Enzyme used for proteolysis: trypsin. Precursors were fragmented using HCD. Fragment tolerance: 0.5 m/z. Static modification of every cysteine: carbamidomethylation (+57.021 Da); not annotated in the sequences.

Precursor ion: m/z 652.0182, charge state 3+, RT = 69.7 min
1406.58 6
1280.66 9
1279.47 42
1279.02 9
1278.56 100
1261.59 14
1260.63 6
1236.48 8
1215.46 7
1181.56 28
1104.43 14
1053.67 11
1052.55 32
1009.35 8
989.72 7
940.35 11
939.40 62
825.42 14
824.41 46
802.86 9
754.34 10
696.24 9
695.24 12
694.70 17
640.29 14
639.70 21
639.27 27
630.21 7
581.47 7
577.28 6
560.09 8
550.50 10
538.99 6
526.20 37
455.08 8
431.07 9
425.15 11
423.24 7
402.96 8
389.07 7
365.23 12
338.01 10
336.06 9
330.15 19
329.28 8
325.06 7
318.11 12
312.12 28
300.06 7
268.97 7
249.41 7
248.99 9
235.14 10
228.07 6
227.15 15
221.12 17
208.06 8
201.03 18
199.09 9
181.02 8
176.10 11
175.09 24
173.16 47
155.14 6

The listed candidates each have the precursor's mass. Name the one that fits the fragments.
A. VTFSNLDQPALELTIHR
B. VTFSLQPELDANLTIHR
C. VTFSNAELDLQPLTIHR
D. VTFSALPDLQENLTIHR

Option B: VTFSLQPELDANLTIHR. How many b and y ions does each candidate match? 6 for A, 13 for B, 6 for C and 6 for D.

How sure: 0.99
Interpreted peaks:
| m/z | ion |
|---|---|
| 173.16 | a2 |
| 175.09 | y1 |
| 201.03 | b2 |
| 312.12 | y2 |
| 330.15 | b3-H2O |
| 425.15 | y3 |
| 526.20 | y4 |
| 639.27 | y5 |
| 639.70 | y11 2+ |
| 824.41 | y7 |
| 825.42 | y7 isotope |
| 939.40 | y8 |
| 940.35 | y8 isotope |
| 1052.55 | y9 |
| 1053.67 | y9 isotope |
| 1181.56 | y10 |
| 1260.63 | y11-H2O |
| 1261.59 | y11-NH3 |
| 1278.56 | y11 |
| 1406.58 | y12 |